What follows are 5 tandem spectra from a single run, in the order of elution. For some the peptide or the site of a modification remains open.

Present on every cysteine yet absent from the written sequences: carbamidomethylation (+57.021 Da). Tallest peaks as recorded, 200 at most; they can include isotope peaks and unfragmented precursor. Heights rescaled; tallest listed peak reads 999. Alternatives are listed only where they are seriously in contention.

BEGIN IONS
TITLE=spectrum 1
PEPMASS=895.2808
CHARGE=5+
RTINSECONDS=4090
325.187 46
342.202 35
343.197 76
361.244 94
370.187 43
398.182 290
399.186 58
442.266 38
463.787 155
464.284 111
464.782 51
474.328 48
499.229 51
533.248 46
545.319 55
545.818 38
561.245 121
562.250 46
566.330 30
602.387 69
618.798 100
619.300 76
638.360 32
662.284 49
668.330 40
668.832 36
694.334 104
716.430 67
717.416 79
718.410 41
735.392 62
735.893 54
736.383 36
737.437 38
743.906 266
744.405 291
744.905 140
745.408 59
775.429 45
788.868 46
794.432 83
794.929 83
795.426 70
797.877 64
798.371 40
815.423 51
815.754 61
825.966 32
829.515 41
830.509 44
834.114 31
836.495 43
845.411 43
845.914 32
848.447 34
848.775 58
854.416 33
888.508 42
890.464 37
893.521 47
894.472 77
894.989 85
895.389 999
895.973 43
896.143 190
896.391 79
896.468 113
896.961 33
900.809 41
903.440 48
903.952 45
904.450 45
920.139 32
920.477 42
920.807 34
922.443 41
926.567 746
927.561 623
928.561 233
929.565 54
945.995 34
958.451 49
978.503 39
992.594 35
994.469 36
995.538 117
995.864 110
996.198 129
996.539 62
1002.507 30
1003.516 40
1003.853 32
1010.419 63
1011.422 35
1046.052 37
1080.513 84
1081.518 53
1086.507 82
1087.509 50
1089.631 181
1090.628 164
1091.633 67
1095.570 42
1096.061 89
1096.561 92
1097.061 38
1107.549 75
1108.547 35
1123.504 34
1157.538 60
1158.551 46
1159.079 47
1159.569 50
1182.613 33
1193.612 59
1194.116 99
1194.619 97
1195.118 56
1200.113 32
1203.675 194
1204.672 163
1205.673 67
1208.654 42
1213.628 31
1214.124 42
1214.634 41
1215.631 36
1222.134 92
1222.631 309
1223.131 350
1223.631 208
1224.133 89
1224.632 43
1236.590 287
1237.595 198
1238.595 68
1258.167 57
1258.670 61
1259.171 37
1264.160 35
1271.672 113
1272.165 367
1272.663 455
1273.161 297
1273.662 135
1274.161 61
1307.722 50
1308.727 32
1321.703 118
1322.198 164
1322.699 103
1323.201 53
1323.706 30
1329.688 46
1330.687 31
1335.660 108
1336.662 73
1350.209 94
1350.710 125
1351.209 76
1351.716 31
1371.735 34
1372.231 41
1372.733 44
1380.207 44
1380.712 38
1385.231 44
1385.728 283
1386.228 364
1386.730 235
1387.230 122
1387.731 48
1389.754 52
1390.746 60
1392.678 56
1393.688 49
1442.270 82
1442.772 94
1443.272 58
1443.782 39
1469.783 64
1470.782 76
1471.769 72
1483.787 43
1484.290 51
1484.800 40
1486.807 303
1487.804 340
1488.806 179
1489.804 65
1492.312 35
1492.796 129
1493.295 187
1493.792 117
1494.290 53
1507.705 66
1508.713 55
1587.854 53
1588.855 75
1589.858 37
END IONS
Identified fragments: 926.57: y8+; 1272.66: b23++ isotope; 1272.17: b23++; 1386.23: b26++ isotope; 1223.13: b22++ isotope; 1487.80: y12+ isotope; 1222.63: b22++; 1486.81: y12+; 1273.16: b23++ 2nd isotope; 744.41: y12++ isotope; 398.18: PWN internal; 1236.59: b10+; 1385.73: b26++; 743.91: y12++; 1386.73: b26++ 2nd isotope; 1223.63: b22++ 2nd isotope; 1237.60: b10+ isotope; 1203.68: y10+; 1493.30: b28++ isotope; 1089.63: y9+; 1488.81: y12+ 2nd isotope; 1090.63: y9+ isotope; 1322.20: b24++ isotope; 1204.67: y10+ isotope; 463.79: y8++; 744.91: y12++ 2nd isotope; 1273.66: b23++ 3rd isotope; 1492.80: b28++; 996.20: b28+++ 2nd isotope; 1350.71: b25++ isotope; 1387.23: b26++ 3rd isotope; 561.25: PWNY internal; 1321.70: b24++; 995.54: b28+++; 1493.79: b28++ 2nd isotope; 995.86: b28+++ isotope; 1335.66: b11+; 1322.70: b24++ 2nd isotope; 618.80: b10++; 1194.12: b21++; 1194.62: b21++ isotope; 361.24: y3+; 1350.21: b25++; 1442.77: b27++ isotope; 1096.56: b19++ isotope; 1224.13: b22++ 3rd isotope; 1096.06: b19++; 794.43: y13++; 794.93: y13++ isotope; 1442.27: b27++; 343.20: QIT internal; 1351.21: b25++ 2nd isotope; 619.30: b10++ isotope; 1470.78: y12-NH3+ isotope; 1107.55: b9+; 1588.86: y13+ isotope; 1336.66: b11+ isotope; 795.43: y13++ 2nd isotope; 602.39: y5+; 1238.60: b10+ 2nd isotope; 716.43: y6+; 1205.67: y10+ 2nd isotope; 1091.63: y9+ 2nd isotope; 1507.71: b13+; 1489.80: y12+ 3rd isotope; 797.88: b14++; 1469.78: y12-NH3+; 996.54: b28+++ 3rd isotope; 735.39: y12-NH3++; 815.75: b22+++ isotope; 1390.75: y11+ isotope; 745.41: y12++ 3rd isotope; 399.19: PWN internal isotope; 848.78: b23+++ isotope; 1443.27: b27++ 2nd isotope; 1195.12: b21++ 2nd isotope; 1392.68: b12+; 1508.71: b13+ isotope; 545.32: y9++; 735.89: y12-NH3++ isotope; 1323.20: b24++ 3rd isotope; 1587.85: y13+; 1494.29: b28++ 3rd isotope; 1389.75: y11+; 1484.29: b28-H2O++ isotope; 815.42: b22+++; 499.23: TPWN internal; 1393.69: b12+ isotope; 474.33: y4+; 325.19: PLN internal; 788.87: b14-H2O++; 562.25: PWNY internal isotope; 1372.73: y11-H2O+ isotope; 1483.79: b28-H2O++; 845.41: b15-H2O++; 1214.12: b22-H2O++ isotope; 1214.63: b22-H2O++ 2nd isotope; 829.52: y7+; 1484.80: b28-H2O++ 2nd isotope; 798.37: b14++ isotope; 668.33: b11++; 978.50: b8+; 1443.78: b27++ 3rd isotope; 1097.06: b19++ 2nd isotope; 545.82: y9++ isotope; 1589.86: y13+ 2nd isotope; 668.83: b11++ isotope; 1108.55: b9+ isotope; 342.20: b3+; 848.45: b23+++; 1371.74: y11-H2O+; 854.42: b15++; 845.91: b15-H2O++ isotope; 1351.72: b25++ 3rd isotope; 1213.63: b22-H2O++; 566.33: PLNQI internal
Likeliest peptide: LLDGFRFEEEVGN(+0.98)SLVVREPVGVVGAITPWNYPLNQITLK selected as M+2 [strong]
Species: Cupriavidus necator

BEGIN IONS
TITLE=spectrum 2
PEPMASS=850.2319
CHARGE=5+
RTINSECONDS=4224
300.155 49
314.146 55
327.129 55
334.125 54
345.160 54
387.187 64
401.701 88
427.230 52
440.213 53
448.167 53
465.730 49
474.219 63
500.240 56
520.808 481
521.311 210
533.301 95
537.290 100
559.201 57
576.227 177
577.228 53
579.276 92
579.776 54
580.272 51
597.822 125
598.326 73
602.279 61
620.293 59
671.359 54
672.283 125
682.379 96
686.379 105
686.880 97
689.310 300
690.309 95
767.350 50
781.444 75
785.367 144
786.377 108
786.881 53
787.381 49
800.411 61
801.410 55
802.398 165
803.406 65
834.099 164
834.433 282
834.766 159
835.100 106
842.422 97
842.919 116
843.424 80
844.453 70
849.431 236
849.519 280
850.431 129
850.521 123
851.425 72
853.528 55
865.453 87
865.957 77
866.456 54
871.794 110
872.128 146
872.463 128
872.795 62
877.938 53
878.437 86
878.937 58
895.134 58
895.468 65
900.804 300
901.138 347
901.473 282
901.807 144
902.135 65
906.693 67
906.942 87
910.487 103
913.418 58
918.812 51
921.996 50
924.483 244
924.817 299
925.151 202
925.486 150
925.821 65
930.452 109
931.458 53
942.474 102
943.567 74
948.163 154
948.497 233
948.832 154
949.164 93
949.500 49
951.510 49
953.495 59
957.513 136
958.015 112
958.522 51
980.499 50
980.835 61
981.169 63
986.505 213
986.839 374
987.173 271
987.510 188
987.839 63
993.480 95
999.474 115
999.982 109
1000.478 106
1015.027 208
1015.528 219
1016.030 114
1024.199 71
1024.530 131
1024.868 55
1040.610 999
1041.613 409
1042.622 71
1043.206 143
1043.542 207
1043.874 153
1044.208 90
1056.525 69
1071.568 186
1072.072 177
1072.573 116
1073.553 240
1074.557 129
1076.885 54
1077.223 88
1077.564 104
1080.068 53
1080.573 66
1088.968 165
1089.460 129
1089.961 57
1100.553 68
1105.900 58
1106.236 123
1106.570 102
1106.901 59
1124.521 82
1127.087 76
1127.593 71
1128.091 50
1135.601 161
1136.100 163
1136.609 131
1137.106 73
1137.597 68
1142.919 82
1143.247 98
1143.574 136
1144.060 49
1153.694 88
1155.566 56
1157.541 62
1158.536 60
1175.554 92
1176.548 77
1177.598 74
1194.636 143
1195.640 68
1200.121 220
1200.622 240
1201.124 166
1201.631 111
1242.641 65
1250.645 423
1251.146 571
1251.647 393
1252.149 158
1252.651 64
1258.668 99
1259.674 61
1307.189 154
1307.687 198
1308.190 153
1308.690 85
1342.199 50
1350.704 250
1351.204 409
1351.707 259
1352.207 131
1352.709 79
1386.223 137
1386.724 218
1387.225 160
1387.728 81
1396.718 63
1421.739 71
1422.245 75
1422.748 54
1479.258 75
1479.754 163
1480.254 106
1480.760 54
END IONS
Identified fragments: 1251.15: y22++ isotope; 1250.65: y22++; 1351.20: y24++ isotope; 1251.65: y22++ 2nd isotope; 986.84: y27+++ isotope; 901.14: y24+++ isotope; 689.31: b6+; 900.80: y24+++; 924.82: y25+++ isotope; 901.47: y24+++ 2nd isotope; 834.43: y22+++ isotope; 987.17: y27+++ 2nd isotope; 1351.71: y24++ 2nd isotope; 1350.70: y24++; 924.48: y25+++; 1073.55: y9+; 1200.62: y21++ isotope; 948.50: y26+++ isotope; 1200.12: y21++; 1015.53: y18++ isotope; 1386.72: y25++ isotope; 986.51: y27+++; 1015.03: y18++; 1043.54: y29+++ isotope; 925.15: y25+++ 2nd isotope; 1307.69: y23++ isotope; 987.51: y27+++ 3rd isotope; 1071.57: y19++; 576.23: b5+; 1072.07: y19++ isotope; 1201.12: y21++ 2nd isotope; 802.40: b7+; 834.10: y22+++; 1136.10: y20++ isotope; 1479.75: y27++ isotope; 1135.60: y20++; 1387.23: y25++ 2nd isotope; 834.77: y22+++ 2nd isotope; 1252.15: y22++ 3rd isotope; 1307.19: y23++; 948.83: y26+++ 2nd isotope; 948.16: y26+++; 1308.19: y23++ 2nd isotope; 1043.87: y29+++ 2nd isotope; 925.49: y25+++ 3rd isotope; 872.13: y23+++ isotope; 901.81: y24+++ 3rd isotope; 785.37: b7-NH3+; 1043.21: y29+++; 1386.22: y25++; 957.51: y17++; 1024.53: y28+++ isotope; 1352.21: y24++ 3rd isotope; 1136.61: y20++ 2nd isotope; 1074.56: y9+ isotope; 872.46: y23+++ 2nd isotope; 672.28: b6-NH3+; 1106.24: y31+++ isotope; 1072.57: y19++ 2nd isotope; 999.47: b9-H2O+; 1016.03: y18++ 2nd isotope; 958.02: y17++ isotope; 1201.63: y21++ 3rd isotope; 871.79: y23+++; 930.45: b8+; 786.38: b7-NH3+ isotope; 835.10: y22+++ 3rd isotope; 1480.25: y27++ 2nd isotope; 1000.48: b9-H2O+ isotope; 686.38: y12++; 1077.56: y30+++ 2nd isotope; 910.49: y8+; 1106.57: y31+++ 2nd isotope; 1258.67: y11+; 686.88: y12++ isotope; 682.38: y6+; 690.31: b6+ isotope; 949.16: y26+++ 3rd isotope; 1175.55: b11+; 1044.21: y29+++ 3rd isotope; 1077.22: y30+++ isotope; 865.45: y15++; 1308.69: y23++ 3rd isotope; 1387.73: y25++ 3rd isotope; 1176.55: b11+ isotope; 865.96: y15++ isotope; 1127.09: y20-NH3++; 1479.26: y27++; 781.44: y7+; 1422.25: y26++ isotope; 1137.11: y20++ 3rd isotope; 1024.20: y28+++; 1127.59: y20-NH3++ isotope; 1421.74: y26++; 1056.53: y9-NH3+; 803.41: b7+ isotope; 387.19: TGLD internal; 872.80: y23+++ 3rd isotope; 1157.54: b11-H2O+; 1259.67: y11+ isotope; 800.41: y21+++; 1158.54: b11-H2O+ isotope; 1106.90: y31+++ 3rd isotope; 1105.90: y31+++; 559.20: b5-NH3+; 1155.57: b32+++; 314.15: ANQ internal; 1024.87: y28+++ 2nd isotope; 1422.75: y26++ 2nd isotope; 1076.89: y30+++; 866.46: y15++ 2nd isotope; 334.13: b3+; 1480.76: y27++ 3rd isotope; 931.46: b8+ isotope; 448.17: b4+; 577.23: b5+ isotope; 427.23: ANQL internal; 958.52: y17++ 2nd isotope; 922.00: y16++; 1128.09: y20-NH3++ 2nd isotope; 1342.20: y24-NH3++; 787.38: b7-NH3+ 2nd isotope; 300.16: LDA internal
Likeliest peptide: MMANQLLQSTGLDAASLTEQLDAIKDDIGKYEVYGTTLK selected as M+2 [very strong]
Species: Cupriavidus necator

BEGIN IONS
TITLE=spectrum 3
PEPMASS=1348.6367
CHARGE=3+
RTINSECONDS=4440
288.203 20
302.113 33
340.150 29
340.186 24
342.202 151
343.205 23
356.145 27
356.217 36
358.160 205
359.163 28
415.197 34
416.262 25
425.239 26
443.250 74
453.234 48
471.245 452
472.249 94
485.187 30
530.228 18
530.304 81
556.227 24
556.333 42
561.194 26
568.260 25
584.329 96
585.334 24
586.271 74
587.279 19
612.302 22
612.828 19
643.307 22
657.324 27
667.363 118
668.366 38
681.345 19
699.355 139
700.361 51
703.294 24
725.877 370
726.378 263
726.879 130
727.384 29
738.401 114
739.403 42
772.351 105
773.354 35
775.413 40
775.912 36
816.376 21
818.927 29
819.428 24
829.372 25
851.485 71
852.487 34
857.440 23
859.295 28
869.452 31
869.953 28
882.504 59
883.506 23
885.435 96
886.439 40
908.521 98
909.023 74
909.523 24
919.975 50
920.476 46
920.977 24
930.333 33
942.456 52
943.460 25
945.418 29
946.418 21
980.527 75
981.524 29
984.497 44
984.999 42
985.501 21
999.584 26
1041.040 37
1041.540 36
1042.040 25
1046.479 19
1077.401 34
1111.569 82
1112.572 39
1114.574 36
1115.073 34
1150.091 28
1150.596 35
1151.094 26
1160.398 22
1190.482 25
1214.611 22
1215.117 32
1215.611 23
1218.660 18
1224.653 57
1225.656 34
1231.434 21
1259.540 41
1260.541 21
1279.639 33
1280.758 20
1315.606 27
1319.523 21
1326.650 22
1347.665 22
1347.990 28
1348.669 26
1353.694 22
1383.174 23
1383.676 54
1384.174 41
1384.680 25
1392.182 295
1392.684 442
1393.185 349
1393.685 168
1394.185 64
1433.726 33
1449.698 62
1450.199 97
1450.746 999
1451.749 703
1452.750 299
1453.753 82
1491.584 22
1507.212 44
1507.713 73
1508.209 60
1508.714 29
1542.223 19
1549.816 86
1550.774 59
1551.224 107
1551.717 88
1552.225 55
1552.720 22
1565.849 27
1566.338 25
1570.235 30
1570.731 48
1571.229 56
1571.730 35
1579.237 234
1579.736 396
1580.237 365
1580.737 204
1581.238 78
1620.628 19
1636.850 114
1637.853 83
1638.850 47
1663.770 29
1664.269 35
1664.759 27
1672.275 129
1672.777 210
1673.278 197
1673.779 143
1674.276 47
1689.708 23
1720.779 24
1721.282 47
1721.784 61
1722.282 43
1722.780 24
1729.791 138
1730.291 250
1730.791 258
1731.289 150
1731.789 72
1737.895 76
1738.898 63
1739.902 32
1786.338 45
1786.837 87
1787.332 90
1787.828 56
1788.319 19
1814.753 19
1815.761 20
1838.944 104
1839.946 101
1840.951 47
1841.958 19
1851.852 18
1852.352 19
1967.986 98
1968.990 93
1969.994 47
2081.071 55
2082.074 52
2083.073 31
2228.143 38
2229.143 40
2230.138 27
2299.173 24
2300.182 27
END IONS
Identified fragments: 1450.75: y12+; 1451.75: y12+ isotope; 471.25: b4+; 1392.68: y24++ isotope; 1579.74: y28++ isotope; 725.88: y12++; 1580.24: y28++ 2nd isotope; 1393.19: y24++ 2nd isotope; 1452.75: y12+ 2nd isotope; 1392.18: y24++; 726.38: y12++ isotope; 1730.79: y30++ 2nd isotope; 1730.29: y30++ isotope; 1579.24: y28++; 1672.78: y29++ isotope; 358.16: DLE internal; 1580.74: y28++ 3rd isotope; 1673.28: y29++ 2nd isotope; 1393.69: y24++ 3rd isotope; 342.20: b3+; 1731.29: y30++ 3rd isotope; 1673.78: y29++ 3rd isotope; 699.36: b6+; 1729.79: y30++; 726.88: y12++ 2nd isotope; 1672.28: y29++; 667.36: y5+; 1636.85: y14+; 738.40: y6+; 1838.94: y16+; 1839.95: y16+ isotope; 1967.99: y17+; 1450.20: y25++ isotope; 885.44: b7+; 584.33: b5+; 472.25: b4+ isotope; 1968.99: y17+ isotope; 1787.33: y31++ 2nd isotope; 1786.84: y31++ isotope; 1549.82: y13+; 1637.85: y14+ isotope; 1111.57: y9+; 1453.75: y12+ 3rd isotope; 530.30: y4+; 1737.90: y15+; 980.53: y8+; 443.25: a4+; 1507.71: y26++ isotope; 851.49: y7+; 1738.90: y15+ isotope; 1449.70: y25++; 1721.78: y30-H2O++ 2nd isotope; 1508.21: y26++ 2nd isotope; 1224.65: y10+; 1571.23: y28-H2O++ 2nd isotope; 1787.83: y31++ 3rd isotope; 2081.07: y18+; 1383.68: y24-NH3++; 942.46: b8+; 2082.07: y18+ isotope; 700.36: b6+ isotope; 919.98: y16++; 453.23: b4-H2O+; 1570.73: y28-H2O++ isotope; 1721.28: y30-H2O++ isotope; 1969.99: y17+ 2nd isotope; 1840.95: y16+ 2nd isotope; 1638.85: y14+ 2nd isotope; 920.48: y16++ isotope; 1786.34: y31++; 1507.21: y26++; 984.50: y17++; 1722.28: y30-H2O++ 3rd isotope; 739.40: y6+ isotope; 556.33: a5+; 985.00: y17++ isotope; 1259.54: b11+; 1384.17: y24-NH3++ isotope; 775.41: y13++; 886.44: b7+ isotope; 2229.14: y19+ isotope; 1112.57: y9+ isotope; 2228.14: y19+; 668.37: y5+ isotope; 1041.04: y18++; 1041.54: y18++ isotope; 356.22: LEI internal; 775.91: y13++ isotope; 1114.57: y19++; 1150.60: y20++ isotope; 1571.73: y28-H2O++ 3rd isotope; 1664.27: y29-NH3++ isotope; 415.20: IDW internal; 852.49: y7+ isotope; 1115.07: y19++ isotope; 1225.66: y10+ isotope; 1433.73: y12-NH3+; 302.11: DW internal; 1739.90: y15+ 2nd isotope; 1215.12: y21++ isotope; 869.45: y15++; 2083.07: y18+ 2nd isotope; 1570.24: y28-H2O++; 485.19: PEEE internal; 1508.71: y26++ 3rd isotope; 340.15: DLE-H2O internal; 1663.77: y29-NH3++; 818.93: y14++; 727.38: y12++ 3rd isotope; 981.52: y8+ isotope; 1150.09: y20++; 869.95: y15++ isotope; 359.16: DLE internal isotope; 356.15: PEE internal; 2300.18: y20+ isotope; 1664.76: y29-NH3++ 2nd isotope; 2230.14: y19+ 2nd isotope; 1151.09: y20++ 2nd isotope; 943.46: b8+ isotope; 1384.68: y24-NH3++ 2nd isotope; 1042.04: y18++ 2nd isotope; 416.26: y3+; 2299.17: y20+; 1720.78: y30-H2O++; 340.19: PEL internal; 585.33: b5+ isotope; 703.29: PEEEAF internal; 819.43: y14++ isotope; 920.98: y16++ 2nd isotope; 556.23: PEEEA internal; 857.44: a7+; 343.21: b3+ isotope; 1215.61: y21++ 2nd isotope; 1383.17: y24-H2O++; 1214.61: y21++; 1353.69: y11+; 985.50: y17++ 2nd isotope; 1260.54: b11+ isotope; 288.20: y2+; 1815.76: b16+ isotope; 1814.75: b16+; 681.35: b6-H2O+; 1542.22: y27-NH3++; 1841.96: y16+ 3rd isotope; 612.83: y10++
Likeliest peptide: IDLEIDWGSDDPEEEAFLETTSVPELMELAHNQLR selected as M+2 [very strong]
Species: Cupriavidus necator

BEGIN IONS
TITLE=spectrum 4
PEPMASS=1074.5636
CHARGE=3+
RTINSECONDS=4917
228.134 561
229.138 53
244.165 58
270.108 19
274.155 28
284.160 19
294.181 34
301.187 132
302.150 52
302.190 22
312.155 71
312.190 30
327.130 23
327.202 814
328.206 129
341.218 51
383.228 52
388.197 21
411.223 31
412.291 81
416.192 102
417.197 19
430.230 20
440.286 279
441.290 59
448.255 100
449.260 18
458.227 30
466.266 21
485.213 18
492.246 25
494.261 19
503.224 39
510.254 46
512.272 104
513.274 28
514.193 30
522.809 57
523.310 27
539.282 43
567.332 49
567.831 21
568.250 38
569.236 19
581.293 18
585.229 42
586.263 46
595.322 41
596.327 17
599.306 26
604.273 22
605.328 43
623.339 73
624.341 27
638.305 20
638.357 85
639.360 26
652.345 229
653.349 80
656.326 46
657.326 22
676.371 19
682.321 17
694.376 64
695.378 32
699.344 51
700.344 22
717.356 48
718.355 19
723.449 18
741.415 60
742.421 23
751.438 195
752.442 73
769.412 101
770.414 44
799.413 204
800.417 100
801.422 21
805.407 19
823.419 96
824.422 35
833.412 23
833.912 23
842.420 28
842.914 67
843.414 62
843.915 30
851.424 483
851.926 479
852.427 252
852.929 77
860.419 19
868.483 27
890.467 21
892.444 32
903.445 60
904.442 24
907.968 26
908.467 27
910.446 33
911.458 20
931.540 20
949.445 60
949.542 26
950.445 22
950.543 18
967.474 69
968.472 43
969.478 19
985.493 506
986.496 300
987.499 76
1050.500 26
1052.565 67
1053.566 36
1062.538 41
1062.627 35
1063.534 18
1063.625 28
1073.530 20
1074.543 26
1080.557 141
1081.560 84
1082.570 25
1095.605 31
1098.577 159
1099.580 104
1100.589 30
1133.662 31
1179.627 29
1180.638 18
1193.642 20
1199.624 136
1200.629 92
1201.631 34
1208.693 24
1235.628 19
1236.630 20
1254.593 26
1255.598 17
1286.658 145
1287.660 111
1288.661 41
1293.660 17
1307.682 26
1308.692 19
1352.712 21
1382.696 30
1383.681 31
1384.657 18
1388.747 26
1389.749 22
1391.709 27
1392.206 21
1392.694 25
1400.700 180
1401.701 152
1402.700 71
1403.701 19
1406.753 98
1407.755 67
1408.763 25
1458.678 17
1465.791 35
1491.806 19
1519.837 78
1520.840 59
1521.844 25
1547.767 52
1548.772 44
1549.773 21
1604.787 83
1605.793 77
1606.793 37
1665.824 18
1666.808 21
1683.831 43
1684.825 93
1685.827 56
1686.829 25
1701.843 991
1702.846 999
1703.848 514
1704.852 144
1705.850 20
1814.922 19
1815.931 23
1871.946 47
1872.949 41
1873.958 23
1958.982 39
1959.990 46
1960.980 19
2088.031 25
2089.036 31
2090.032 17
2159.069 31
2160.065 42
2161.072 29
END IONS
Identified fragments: 1702.85: y15+ isotope; 1701.84: y15+; 327.20: b3+; 228.13: b2+; 1703.85: y15+ 2nd isotope; 985.49: y8+; 851.42: y15++; 851.93: y15++ isotope; 986.50: y8+ isotope; 440.29: b4+; 852.43: y15++ 2nd isotope; 652.35: y6+; 799.41: y7+; 751.44: b7+; 1400.70: y12+; 1098.58: y9+; 1401.70: y12+ isotope; 1286.66: y11+; 1704.85: y15+ 3rd isotope; 1199.62: y10+; 301.19: y3+; 328.21: b3+ isotope; 1287.66: y11+ isotope; 1099.58: y9+ isotope; 512.27: PTIAE internal; 416.19: PGFN internal; 448.26: y4+; 800.42: y7+ isotope; 1406.75: b14+; 1684.83: y15-NH3+; 1200.63: y10+ isotope; 1604.79: y14+; 412.29: a4+; 653.35: y6+ isotope; 1519.84: b15+; 1605.79: y14+ isotope; 852.93: y15++ 3rd isotope; 987.50: y8+ 2nd isotope; 623.34: PDVPTI internal; 752.44: b7+ isotope; 312.16: PDV internal; 1402.70: y12+ 2nd isotope; 1407.76: b14+ isotope; 842.91: y15-NH3++; 843.41: y15-NH3++ isotope; 441.29: b4+ isotope; 1520.84: b15+ isotope; 244.17: y2+; 1685.83: y15-NH3+ isotope; 229.14: b2+ isotope; 1547.77: y13+; 383.23: PTIA internal; 302.15: PGF internal; 341.22: QVI internal; 1871.95: y17+; 510.25: PDVPT internal; 1959.99: y18+ isotope; 1548.77: y13+ isotope; 1683.83: y15-H2O+; 2160.07: y20+ isotope; 595.32: y5+; 1872.95: y17+ isotope; 1288.66: y11+ 2nd isotope; 503.22: PGFNS internal; 1958.98: y18+; 1606.79: y14+ 2nd isotope; 1062.63: b10+; 1201.63: y10+ 2nd isotope; 294.18: PTI-H2O internal; 2159.07: y20+; 1133.66: b11+; 1383.68: y12-NH3+; 2089.04: y19+ isotope; 1100.59: y9+ 2nd isotope; 1382.70: y12-H2O+; 312.19: PTI internal; 843.92: y15-NH3++ 2nd isotope; 2161.07: y20+ 2nd isotope; 842.42: y15-H2O++; 513.27: PTIAE internal isotope; 1063.63: b10+ isotope; 908.47: y16++ isotope; 624.34: PDVPTI internal isotope; 599.31: PTIAES internal; 907.97: y16++; 949.54: b9+; 1388.75: b14-H2O+; 2088.03: y19+; 1686.83: y15-NH3+ 2nd isotope; 1521.84: b15+ 2nd isotope; 1408.76: b14+ 2nd isotope; 1873.96: y17+ 2nd isotope; 1815.93: y16+ isotope; 1389.75: b14-H2O+ isotope; 604.27: PGFNST internal; 302.19: y3+ isotope; 801.42: y7+ 2nd isotope; 1549.77: y13+ 2nd isotope; 1960.98: y18+ 2nd isotope; 1403.70: y12+ 3rd isotope; 1814.92: y16+; 417.20: PGFN internal isotope; 284.16: y3-NH3+; 1235.63: y23++; 449.26: y4+ isotope; 950.54: b9+ isotope; 596.33: y5+ isotope; 2090.03: y19+ 2nd isotope
Likeliest peptide: VQVIPDVPTIAESGLPGFNSTIWFGFFGPK selected as M+1 [very strong]
Species: Cupriavidus necator

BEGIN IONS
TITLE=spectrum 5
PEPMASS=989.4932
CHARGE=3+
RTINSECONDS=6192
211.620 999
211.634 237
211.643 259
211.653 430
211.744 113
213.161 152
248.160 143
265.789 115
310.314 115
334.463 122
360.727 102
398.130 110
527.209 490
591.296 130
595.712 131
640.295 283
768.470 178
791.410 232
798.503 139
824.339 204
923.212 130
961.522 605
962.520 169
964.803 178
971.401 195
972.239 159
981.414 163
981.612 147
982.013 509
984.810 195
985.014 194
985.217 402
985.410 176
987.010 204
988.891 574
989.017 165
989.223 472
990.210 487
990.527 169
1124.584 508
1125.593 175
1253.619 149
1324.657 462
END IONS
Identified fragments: 961.52: y9+; 1124.58: y10+; 1324.66: y12+; 791.41: y7+; 1125.59: y10+ isotope; 962.52: y9+ isotope; 1253.62: y11+; 248.16: y2+; 591.30: y5+
Likeliest peptide: AN(+0.98)EVASVIEQIQN(+0.98)LMAEYGLTVEDVTK [weak] or AN(+0.98)EVASVIEQIQNLMAEYGLTVEDVTK selected as M+1 [very weak] or ANEVASVIEQ(+0.98)IQNLMAEYGLTVEDVTK selected as M+1 [very weak]

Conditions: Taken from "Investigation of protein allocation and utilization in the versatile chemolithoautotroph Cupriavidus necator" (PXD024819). Sample origin: Cupriavidus necator H16. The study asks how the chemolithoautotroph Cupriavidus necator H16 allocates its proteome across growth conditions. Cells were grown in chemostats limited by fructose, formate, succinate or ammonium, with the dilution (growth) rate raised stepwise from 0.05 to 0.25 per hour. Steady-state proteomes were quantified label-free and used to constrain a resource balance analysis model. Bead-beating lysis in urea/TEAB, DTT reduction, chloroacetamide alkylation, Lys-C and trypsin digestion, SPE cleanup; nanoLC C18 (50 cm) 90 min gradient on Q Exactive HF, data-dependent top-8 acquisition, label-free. Sample details: strain: H16 (DSM 428); genome: GCA_000009285.2; material: whole cells; setting: chemostat steady state; medium: minimal medium, ammonium limitation (fructose carbon source); dilution rate: 0.20 per hour. Proteins were cut into peptides with trypsin. Mass spectrometer Q Exactive HF, fragmentation HCD.